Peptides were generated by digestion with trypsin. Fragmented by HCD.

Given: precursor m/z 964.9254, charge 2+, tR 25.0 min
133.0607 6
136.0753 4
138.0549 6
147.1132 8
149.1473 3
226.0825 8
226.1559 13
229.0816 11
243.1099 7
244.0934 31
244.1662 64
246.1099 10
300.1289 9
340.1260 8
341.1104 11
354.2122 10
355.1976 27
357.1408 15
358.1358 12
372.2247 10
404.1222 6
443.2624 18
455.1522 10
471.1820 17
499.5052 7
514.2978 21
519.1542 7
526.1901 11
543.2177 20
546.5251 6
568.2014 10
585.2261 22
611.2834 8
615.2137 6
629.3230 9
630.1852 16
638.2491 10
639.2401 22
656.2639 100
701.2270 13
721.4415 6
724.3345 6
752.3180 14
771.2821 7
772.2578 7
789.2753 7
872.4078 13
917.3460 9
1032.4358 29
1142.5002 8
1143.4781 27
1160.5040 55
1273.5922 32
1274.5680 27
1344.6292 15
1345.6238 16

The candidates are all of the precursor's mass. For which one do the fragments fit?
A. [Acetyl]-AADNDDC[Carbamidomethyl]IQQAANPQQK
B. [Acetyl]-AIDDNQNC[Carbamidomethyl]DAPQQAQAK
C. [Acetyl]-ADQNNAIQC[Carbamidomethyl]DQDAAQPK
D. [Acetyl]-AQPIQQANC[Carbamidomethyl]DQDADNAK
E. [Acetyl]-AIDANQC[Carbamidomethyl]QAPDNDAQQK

The answer is C. How many b and y ions does each candidate match? 2 for A, 1 for B, 16 for C, 1 for D and 2 for E.

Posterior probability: 0.99
Peak annotations: 147.1132 [y(1)] | 226.1559 [y(2)-H2O] | 229.0816 [b(2)] | 243.1099 [internal QN] | 244.0934 [internal DQ] | 244.1662 [y(2)] | 300.1289 [internal NNA] | 354.2122 [y(3)-H2O] | 355.1976 [y(3)-NH3] | 357.1408 [b(3)] | 358.1358 [internal DQN] | 372.2247 [y(3)] | 404.1222 [internal QC[Carbamidomethyl]D] | 443.2624 [y(4)] | 471.1820 [b(4)] | 514.2978 [y(5)] | 519.1542 [internal C[Carbamidomethyl]DQD] | 568.2014 [b(5)-NH3] | 585.2261 [b(5)] | 629.3230 [y(6)] | 638.2491 [b(6)-H2O] | 639.2401 [b(6)-NH3] | 656.2639 [b(6)] | 752.3180 [b(7)-NH3] | 872.4078 [y(8)] | 1032.4358 [y(9)] | 1142.5002 [y(10)-H2O] | 1143.4781 [y(10)-NH3] | 1160.5040 [y(10)] | 1273.5922 [y(11)] | 1344.6292 [y(12)] | 1345.6238 [y(12) isotope]